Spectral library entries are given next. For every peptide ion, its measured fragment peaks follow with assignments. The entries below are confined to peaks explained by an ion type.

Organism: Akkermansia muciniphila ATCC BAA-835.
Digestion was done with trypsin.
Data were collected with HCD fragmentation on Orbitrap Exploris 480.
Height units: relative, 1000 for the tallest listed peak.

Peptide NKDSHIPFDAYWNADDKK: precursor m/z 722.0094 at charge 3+
1) 110.071 <158> imm H
2) 120.081 <78> imm F
3) 129.102 <590> y1-H2O
4) 130.086 <65> y1-NH3
5) 136.076 <336> imm Y
6) 147.113 <149> y1
7) 159.092 <329> imm W
8) 217.133 <211> internal-PF-CO
9) 223.156 <45> internal-HI-CO
10) 225.099 <78> internal-SH
11) 226.118 <143> b2-NH3
12) 243.145 <63> b2
13) 244.130 <52> y4-H2O²⁺
14) 245.128 <99> internal-PF
15) 251.151 <48> internal-HI
16) 275.208 <276> y2
17) 291.636 <128> b5²⁺
18) 338.182 <111> internal-SHI
19) 340.124 <245> internal-DSH
20) 348.179 <81> b6²⁺
21) 358.172 <65> b3
22) 360.155 <335> internal-PFD
23) 390.235 <136> y3
24) 416.144 <45> internal-NADD
25) 430.197 <80> y7-NH3²⁺
26) 431.193 <180> internal-PFDA
27) 438.713 <105> y7²⁺
28) 453.209 <173> internal-DSHI
29) 505.262 <111> y4
30) 519.241 <41> b9-NH3²⁺
31) 520.245 <87> y8²⁺
32) 527.750 <201> b9²⁺
33) 554.263 <110> b10-H2O²⁺
34) 555.767 <52> y9²⁺
35) 563.269 <294> b10²⁺
36) 564.254 <68> b5-H2O
37) 565.234 <68> b5-NH3
38) 576.301 <231> y5
39) 582.262 <485> b5
40) 594.254 <104> internal-PFDAY
41) 613.279 <48> y10²⁺
42) 644.805 <97> b11²⁺
43) 667.353 <290> a6
44) 672.333 <57> y6-H2O
45) 673.315 <96> y6-NH3
46) 677.335 <91> b6-H2O
47) 678.320 <259> b6-NH3
48) 686.819 <54> y11²⁺
49) 687.326 <78> y11²⁺+i
50) 690.342 <648> y6
51) 695.347 <1000> b6
52) 716.338 <88> prec-NH3³⁺
53) 726.325 <73> y12-H2O²⁺
54) 735.338 <548> y12²⁺
55) 791.876 <69> y13²⁺
56) 858.418 <79> y7-H2O
57) 876.422 <793> y7
58) 961.447 <97> y16²⁺
59) 1039.487 <343> y8
60) 1054.503 <64> b9
61) 1110.526 <232> y9
62) 1125.532 <204> b10
63) 1225.548 <298> y10
64) 1288.595 <146> b11
65) 1372.606 <106> y11
66) 1469.670 <341> y12
Match probability: 99%

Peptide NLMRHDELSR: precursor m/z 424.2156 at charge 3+
1) 104.053 <31> imm M
2) 110.071 <116> imm H
3) 112.087 <48> imm R-NH3
4) 158.092 <29> y1-NH3
5) 175.119 <217> y1
6) 200.139 <324> a2
7) 228.135 <51> b2
8) 245.127 <39> y2-NH3
9) 262.152 <72> y2
10) 375.235 <154> y3
11) 378.685 <32> y6²⁺
12) 386.202 <85> y9³⁺
13) 418.541 <140> prec-NH3³⁺
14) 448.224 <54> y7-NH3²⁺
15) 448.712 <32> b7²⁺
16) 456.734 <171> y7²⁺
17) 486.273 <33> y4-H2O
18) 504.281 <183> y4
19) 513.743 <107> y8-NH3²⁺
20) 522.256 <1000> y8²⁺
21) 540.236 <57> internal-MRHD
22) 578.798 <367> y9²⁺
23) 619.302 <160> y5
24) 756.369 <79> y6
Match probability: 99%